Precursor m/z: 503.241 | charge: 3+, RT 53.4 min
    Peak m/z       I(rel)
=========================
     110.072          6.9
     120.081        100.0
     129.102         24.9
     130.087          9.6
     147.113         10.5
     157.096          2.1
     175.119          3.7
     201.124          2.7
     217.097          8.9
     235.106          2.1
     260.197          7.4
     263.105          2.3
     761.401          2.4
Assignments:
m/z 147.113: y1
m/z 260.197: y2
m/z 761.401: y7
m/z 263.105: b2
m/z 129.102: y1-18
m/z 130.087: y1-17
m/z 235.106: a2
m/z 110.072: imm H
m/z 120.081: imm F
Candidates: {"FDTM[Oxidation]VHSADDILK": "90%"}
PTMs: oxidation on M4
Share of listed intensity explained: 91%
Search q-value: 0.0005
Precursor neutral mass: 1506.701 Da

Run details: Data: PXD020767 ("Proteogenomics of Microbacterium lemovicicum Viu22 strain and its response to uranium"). Taxon: Microbacterium sp. LEw-1055. Proteins were subjected to digestion with trypsin. The instrument was Q Exactive HF.